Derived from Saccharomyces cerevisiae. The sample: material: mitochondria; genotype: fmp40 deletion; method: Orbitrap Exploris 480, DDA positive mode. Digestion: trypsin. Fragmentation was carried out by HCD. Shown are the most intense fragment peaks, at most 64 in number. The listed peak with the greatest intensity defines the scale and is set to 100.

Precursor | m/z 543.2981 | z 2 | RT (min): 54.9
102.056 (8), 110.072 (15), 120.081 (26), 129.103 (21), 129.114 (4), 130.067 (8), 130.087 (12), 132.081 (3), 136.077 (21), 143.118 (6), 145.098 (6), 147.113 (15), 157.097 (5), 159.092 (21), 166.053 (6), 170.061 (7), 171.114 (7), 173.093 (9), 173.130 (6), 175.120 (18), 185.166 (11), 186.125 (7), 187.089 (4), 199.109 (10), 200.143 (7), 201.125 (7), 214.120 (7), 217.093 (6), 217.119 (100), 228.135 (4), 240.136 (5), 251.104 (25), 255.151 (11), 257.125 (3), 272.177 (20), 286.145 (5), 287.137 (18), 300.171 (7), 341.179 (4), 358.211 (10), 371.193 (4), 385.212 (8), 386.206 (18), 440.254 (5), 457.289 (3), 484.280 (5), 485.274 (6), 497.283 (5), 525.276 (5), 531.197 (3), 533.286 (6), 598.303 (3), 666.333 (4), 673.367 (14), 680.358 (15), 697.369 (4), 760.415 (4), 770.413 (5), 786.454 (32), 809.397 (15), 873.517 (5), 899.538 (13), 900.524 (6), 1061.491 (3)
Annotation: y2 +PT (217.119) | b2 +TA (173.093) | b3 +N (287.137) | b4 +V (386.206) | b5 +V (485.274) | b8 +GLD (770.413) | y1-H2O (102.056) | y2-H2O (199.109) | a2 (145.098) | a4 (358.211) | internal VGLD (385.212)
Suggested sequence: TANVVGLDVPT
Match confidence: very high, 99%
Mods: none | Error: +4.8 ppm | Share of listed intensity explained: 29% | Backbone bonds with an ion: 6 of 10 | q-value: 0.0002 | Source protein: ATP synthase assembly factor FMC1, mitochondrial (FMC1, P40491)